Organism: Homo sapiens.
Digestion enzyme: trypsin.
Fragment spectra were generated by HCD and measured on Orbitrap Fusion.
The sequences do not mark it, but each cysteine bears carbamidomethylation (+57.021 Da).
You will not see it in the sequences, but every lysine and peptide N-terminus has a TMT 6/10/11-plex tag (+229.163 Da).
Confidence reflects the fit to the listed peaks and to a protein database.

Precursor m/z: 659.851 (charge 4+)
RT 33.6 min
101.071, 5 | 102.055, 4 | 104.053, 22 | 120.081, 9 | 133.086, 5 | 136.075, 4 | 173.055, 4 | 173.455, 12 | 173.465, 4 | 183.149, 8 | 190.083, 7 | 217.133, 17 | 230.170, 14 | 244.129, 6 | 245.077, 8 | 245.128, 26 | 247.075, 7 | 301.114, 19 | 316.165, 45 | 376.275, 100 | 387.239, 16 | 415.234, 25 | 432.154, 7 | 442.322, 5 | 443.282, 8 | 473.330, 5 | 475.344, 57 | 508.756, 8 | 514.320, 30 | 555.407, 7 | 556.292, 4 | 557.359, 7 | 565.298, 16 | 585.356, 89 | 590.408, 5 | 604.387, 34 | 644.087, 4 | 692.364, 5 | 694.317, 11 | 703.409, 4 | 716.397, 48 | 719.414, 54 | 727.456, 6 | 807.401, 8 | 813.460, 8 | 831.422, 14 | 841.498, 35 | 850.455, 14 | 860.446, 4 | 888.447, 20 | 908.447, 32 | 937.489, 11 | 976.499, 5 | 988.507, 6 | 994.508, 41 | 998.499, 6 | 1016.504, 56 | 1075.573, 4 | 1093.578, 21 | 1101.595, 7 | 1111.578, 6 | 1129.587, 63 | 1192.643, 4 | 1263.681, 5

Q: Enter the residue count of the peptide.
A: 21 amino acid residues.

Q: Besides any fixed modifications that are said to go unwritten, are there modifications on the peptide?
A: Yes, report deamidation on N6.

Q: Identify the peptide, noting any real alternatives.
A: VNAAMN[Deamidated]GQLPFAVVGSMDEVK, almost certain

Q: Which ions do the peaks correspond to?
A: 376.275 y1, 475.344 y2, 604.387 y3, 719.414 y4, 850.455 y5, 937.489 y6, 994.508 y7, 1093.578 y8, 1192.643 y9, 1263.681 y10, 443.282 b2, 514.320 b3, 585.356 b4, 716.397 b5, 831.422 b6, 888.447 b7, 1016.504 b8, 1129.587 b9, 976.499 y7-H2O, 1075.573 y8-H2O, 998.499 b8-H2O, 1111.578 b9-H2O, 557.359 a4, 860.446 a7, 988.507 a8, 1101.595 a9, 173.055 internal N[Deamidated]G, 217.133 internal PF-CO, 244.129 internal VGS, 245.077 internal DE, 245.128 internal PF, 247.075 internal MN[Deamidated], 301.114 internal N[Deamidated]GQ, 316.165 internal PFA, 415.234 internal PFAV, 432.154 internal MN[Deamidated]GQ, 101.071 immonium Q, 102.055 immonium E, 104.053 immonium M, 120.081 immonium F, 230.170 intact tag

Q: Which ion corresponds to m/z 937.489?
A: m/z 937.489: y6, the last 6 residues (SMDEVK), charge 1+.

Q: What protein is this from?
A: Septin-10 (SEPTIN10, Q9P0V9), residues 249 to 269.

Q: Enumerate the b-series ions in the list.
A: b2, b3, b4, b5, b6, b7, b8 and b9.

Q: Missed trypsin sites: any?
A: Missed cleavages: none.